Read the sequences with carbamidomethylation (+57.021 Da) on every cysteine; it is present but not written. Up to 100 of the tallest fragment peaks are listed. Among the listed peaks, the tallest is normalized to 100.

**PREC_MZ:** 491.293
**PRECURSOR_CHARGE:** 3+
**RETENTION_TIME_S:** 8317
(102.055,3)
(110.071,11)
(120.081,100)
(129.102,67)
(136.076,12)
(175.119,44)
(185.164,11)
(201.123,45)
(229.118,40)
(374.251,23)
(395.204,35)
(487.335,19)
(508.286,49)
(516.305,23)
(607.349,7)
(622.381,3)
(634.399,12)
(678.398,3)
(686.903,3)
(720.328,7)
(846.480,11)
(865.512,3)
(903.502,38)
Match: VEVLKGPAAVLYGR
Est. probability: 75%
Other contenders: VEVIKGPAAVLYGR (25%)
Interpreted peaks, assuming the first: immonium E 102.055, immonium Y 136.076, y1 175.119, a2 201.123, b2 229.118, y3 395.204, y4 508.286, y10 2+ 516.305, y5 607.349, y12 2+ 622.381, y6 678.398, y13 2+ 686.903, y8 846.480, b9 865.512, y9 903.502

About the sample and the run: Derived from Pseudomonas putida KT2440. Sample conditions: strain: PaW85 (KT2440 isogenic); material: whole cells; genotype: wild type; medium: M9 glucose + casamino acids; time: mid-log phase. Proteolysis: trypsin. Source instrument: LTQ Orbitrap XL.